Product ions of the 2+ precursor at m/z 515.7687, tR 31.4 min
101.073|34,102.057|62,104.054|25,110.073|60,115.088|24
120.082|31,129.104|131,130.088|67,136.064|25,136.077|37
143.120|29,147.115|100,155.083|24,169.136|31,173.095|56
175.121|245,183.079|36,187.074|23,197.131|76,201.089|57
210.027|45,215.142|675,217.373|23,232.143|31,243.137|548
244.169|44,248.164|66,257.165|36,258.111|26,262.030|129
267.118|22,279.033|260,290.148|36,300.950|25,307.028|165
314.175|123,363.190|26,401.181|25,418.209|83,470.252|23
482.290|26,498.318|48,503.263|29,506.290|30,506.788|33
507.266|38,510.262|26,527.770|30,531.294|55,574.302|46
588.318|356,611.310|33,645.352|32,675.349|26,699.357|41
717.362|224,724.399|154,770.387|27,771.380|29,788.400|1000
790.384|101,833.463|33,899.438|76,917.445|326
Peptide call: IEAEGLQDR
Assignment confidence: almost certain, 99%
Chemical formula: C42H71N13O17
Theoretical neutral mass: 1029.5091 Da
Matched intensity: 65%
Bonds covered: 8 of 8
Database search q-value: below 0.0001
Observed mass: 1029.523 Da
Fragment assignments:
788.400 → y7
215.142 → a2
243.137 → b2
588.318 → y5
917.445 → y8
175.121 → y1
717.362 → y6
314.175 → b3
418.209 → y3
899.438 → y8-18
102.057 → immonium E
201.089 → EA internal
173.095 → EA-28 internal
531.294 → y4
699.357 → y6-18
183.079 → EA-18 internal
290.148 → y2
101.073 → immonium Q
771.380 → y7-17
770.387 → y7-18
258.111 → AEG internal
401.181 → y3-17
187.074 → EG internal

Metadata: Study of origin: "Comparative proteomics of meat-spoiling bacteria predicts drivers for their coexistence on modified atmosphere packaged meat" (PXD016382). Conditions of this sample: material: bacterial cells; medium: meat simulation medium; time: exponential growth phase. Digestion of the proteins employed trypsin. Tandem mass spectra were obtained on Q Exactive HF-X by means of HCD fragmentation.